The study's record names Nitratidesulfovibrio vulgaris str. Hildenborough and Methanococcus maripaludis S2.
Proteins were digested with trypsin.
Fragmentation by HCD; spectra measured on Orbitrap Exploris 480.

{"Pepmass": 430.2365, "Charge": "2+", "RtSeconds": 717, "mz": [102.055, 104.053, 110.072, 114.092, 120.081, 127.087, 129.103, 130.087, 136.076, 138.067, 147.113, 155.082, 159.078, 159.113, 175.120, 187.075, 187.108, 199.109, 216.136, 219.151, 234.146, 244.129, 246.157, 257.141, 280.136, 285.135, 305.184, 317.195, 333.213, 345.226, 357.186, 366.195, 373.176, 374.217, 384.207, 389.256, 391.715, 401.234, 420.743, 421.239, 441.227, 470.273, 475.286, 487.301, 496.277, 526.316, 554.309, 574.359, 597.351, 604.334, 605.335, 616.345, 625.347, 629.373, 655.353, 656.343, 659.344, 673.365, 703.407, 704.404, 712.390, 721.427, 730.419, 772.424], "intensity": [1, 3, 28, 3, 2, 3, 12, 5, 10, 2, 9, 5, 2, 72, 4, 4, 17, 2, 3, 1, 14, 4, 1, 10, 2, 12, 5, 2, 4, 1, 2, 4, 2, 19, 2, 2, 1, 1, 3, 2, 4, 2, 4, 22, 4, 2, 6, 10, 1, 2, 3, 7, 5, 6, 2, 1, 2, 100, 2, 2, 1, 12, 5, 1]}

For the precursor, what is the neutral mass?
858.458 Da, where the mass equals 2 times (m/z − 1.00728).

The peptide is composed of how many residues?
9 residues.

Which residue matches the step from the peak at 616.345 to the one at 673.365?
A gap of 57.020 fits glycine (G), residue mass 57.021.

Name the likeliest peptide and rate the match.
SVGELGAAR
Assignment confidence: firm

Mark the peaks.
| m/z | ion |
|---|---|
| 102.055 | Imm-E |
| 159.113 | a2 |
| 175.120 | y1 |
| 187.108 | b2 |
| 216.136 | a3 |
| 244.129 | b3 |
| 246.157 | y2 |
| 317.195 | y3 |
| 357.186 | y4-NH3 |
| 373.176 | b4 |
| 374.217 | y4 |
| 470.273 | y5-NH3 |
| 487.301 | y5 |
| 616.345 | y6 |
| 655.353 | y7-H2O |
| 656.343 | y7-NH3 |
| 673.365 | y7 |
Likely interfering peptide: HFVGLASK (2+), giving y1 147.113, y2 234.146, b2 285.135, y3 305.184, b3 384.207, b4 441.227, y5 475.286, b5 554.309, y6 574.359, b6 625.347, y7 721.427